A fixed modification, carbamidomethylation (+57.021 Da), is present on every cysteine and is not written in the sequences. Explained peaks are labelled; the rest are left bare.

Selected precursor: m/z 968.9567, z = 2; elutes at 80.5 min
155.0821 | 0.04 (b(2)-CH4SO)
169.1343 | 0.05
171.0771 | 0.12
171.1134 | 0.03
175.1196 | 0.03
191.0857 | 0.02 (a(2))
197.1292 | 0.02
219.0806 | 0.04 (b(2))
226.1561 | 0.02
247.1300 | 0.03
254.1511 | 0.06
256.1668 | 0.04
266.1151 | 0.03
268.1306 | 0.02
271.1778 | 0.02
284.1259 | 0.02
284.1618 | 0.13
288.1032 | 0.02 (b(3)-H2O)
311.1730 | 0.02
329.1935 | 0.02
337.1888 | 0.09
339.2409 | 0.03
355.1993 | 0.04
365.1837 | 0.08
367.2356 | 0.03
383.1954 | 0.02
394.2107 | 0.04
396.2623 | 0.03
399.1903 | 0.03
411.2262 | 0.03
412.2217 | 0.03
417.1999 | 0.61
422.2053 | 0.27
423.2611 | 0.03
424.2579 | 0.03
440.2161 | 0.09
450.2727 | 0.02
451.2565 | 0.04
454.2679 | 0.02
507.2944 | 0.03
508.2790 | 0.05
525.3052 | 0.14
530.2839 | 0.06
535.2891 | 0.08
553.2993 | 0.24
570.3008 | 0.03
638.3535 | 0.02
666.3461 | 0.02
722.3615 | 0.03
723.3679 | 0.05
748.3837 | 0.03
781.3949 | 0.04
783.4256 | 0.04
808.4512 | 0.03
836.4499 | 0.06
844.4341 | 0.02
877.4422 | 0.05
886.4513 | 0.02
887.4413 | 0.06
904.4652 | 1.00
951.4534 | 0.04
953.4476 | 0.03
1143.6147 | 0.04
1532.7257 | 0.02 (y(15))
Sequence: M[Oxidation]ASVGLSDIAMDTTVTHAT
ID confidence: 50%

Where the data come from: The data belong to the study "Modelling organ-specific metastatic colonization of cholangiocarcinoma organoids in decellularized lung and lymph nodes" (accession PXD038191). Taxon: Homo sapiens. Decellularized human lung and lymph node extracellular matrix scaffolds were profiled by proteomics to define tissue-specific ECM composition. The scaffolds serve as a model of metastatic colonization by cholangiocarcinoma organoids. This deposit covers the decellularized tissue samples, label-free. Recorded for this sample: material: decellularized lung tissue. Peptides were produced with trypsin as the protease. Run on Orbitrap Fusion Lumos, fragmented with HCD.